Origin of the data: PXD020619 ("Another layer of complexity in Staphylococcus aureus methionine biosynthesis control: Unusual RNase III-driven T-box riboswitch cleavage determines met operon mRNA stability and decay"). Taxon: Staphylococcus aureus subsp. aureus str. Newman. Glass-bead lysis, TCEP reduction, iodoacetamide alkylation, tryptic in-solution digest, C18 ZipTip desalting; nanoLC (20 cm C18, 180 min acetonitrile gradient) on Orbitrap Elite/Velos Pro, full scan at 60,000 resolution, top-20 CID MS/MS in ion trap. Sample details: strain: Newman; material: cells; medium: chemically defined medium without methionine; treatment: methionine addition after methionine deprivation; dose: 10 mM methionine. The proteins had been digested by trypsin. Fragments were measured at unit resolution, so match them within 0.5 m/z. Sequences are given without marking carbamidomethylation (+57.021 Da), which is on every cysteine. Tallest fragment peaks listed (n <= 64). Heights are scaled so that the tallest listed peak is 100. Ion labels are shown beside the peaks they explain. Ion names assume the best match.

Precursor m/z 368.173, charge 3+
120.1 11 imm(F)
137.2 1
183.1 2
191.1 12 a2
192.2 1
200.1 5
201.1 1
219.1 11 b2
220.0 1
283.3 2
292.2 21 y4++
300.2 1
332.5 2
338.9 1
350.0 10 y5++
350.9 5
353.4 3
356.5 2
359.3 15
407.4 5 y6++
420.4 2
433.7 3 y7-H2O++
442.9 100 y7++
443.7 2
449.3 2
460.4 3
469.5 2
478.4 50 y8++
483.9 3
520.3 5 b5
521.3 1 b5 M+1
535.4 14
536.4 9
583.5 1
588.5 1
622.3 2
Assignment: FAADDYHQK[+8.0142] - 0.99
Mods: a heavy SILAC label on K9
Chemical formula: C43[13C]6H67N11[15N]2O16
Calculated mass: 1101.4971 Da
Intensity explained: 73%
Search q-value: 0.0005
Protein match: Aspartate carbamoyltransferase catalytic subunit (pyrB, A6QGA1)
Protein positions: 224-232
Protein's organism: Staphylococcus aureus
Neutral mass: 1101.497 Da
Order not shown by the fragments: Y6-K9